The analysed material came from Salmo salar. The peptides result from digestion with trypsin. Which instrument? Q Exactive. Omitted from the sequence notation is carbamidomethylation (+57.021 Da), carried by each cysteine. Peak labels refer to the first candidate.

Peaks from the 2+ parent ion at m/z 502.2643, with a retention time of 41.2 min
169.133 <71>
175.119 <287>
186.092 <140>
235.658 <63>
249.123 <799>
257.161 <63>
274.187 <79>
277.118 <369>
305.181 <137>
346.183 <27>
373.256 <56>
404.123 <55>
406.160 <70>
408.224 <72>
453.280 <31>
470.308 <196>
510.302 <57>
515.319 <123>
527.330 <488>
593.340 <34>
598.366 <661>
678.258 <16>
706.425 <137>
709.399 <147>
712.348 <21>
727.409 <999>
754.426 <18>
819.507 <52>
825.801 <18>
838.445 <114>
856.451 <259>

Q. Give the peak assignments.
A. 175.12: y1, 235.66: y4++, 249.12: a2, 257.16: y2-NH3, 274.19: y2, 277.12: b2, 373.26: y3, 406.16: b3, 453.28: y4-NH3, 470.31: y4, 510.30: y5-NH3, 527.33: y5, 598.37: y6, 709.40: y7-H2O, 727.41: y7, 838.45: y8-H2O, 856.45: y8

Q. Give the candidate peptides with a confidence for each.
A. FEEAGPVVR
P(correct): 0.99

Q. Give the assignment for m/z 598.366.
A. m/z 598.366 is due to y6, that is, the last 6 residues (AGPVVR), charge 1+.

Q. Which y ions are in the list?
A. y1, y2, y3, y4, y5, y6, y7 and y8.

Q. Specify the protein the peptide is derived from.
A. Complement C3 (LOC106595495, A0A1S3QRL5), residues 1245 to 1253; number of other genes with the same peptide: 3.